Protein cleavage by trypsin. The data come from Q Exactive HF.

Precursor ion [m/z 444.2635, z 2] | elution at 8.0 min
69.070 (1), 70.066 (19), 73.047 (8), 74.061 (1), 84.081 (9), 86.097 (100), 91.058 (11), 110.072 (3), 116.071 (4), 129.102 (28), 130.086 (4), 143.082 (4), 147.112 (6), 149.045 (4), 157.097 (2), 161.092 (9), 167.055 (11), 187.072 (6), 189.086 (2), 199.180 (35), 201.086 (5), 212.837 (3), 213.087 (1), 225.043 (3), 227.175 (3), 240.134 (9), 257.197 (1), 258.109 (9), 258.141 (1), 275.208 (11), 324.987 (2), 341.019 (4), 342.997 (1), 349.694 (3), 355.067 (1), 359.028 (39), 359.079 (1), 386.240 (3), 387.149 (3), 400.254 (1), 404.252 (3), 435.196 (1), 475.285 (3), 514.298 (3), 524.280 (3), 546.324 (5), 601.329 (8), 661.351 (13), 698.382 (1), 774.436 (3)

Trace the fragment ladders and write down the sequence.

The precursor has m/z 444.2635 and charge 2+, which gives a neutral mass of 886.512 Da.

y ladder, read from the C-terminal end, beginning with water plus a proton (19.018):
y1 147.112: +128.094 = K
y2 275.208: +128.096 = K
y3 404.252: +129.044 = E
y4 475.285: +71.033 = A
y5 546.324: +71.039 = A
y6 661.351: +115.027 = D
y7 774.436: +113.085 = L/I
MH+ exceeds the last y ion by 113.08, corresponding to L/I

Sequence matched: IIDAAEKK (theoretical mass 886.512 Da). These steps cannot tell L from I.

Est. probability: 0.99
Fragment ions: {"84.081": "K-NH3 immonium", "86.097": "L/I immonium", "129.102": "y1-H2O", "130.086": "y1-NH3", "143.082": "int. AA", "147.112": "y1", "187.072": "int. DA", "199.180": "a2", "201.086": "int. AE", "227.175": "b2", "257.197": "y2-H2O", "258.109": "int. DAA", "275.208": "y2", "386.240": "y3-H2O", "387.149": "int. DAAE", "404.252": "y3", "475.285": "y4", "546.324": "y5", "661.351": "y6", "774.436": "y7"}